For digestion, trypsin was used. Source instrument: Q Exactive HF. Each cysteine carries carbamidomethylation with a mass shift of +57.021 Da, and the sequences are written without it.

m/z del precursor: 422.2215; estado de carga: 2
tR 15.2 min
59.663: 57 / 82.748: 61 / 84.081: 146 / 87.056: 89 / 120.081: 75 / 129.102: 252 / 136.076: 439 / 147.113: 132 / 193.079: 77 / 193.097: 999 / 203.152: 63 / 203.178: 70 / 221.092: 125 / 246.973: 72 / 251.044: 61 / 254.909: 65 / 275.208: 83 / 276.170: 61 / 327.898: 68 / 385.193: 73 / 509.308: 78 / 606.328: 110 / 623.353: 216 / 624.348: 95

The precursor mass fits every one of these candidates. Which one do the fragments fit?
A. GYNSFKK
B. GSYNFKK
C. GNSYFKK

Option A. In terms of matched b and y ions, the counts are 5 for A, 2 for B and 2 for C.

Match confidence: 99%
Annotated peaks:
84.08: imm. K-NH3
87.06: imm. N
120.08: imm. F
129.10: y1-H2O
136.08: imm. Y
147.11: y1
193.10: a2
221.09: b2
275.21: y2
276.17: internal FK
385.19: y6-NH3++
509.31: y4
606.33: y5-NH3
623.35: y5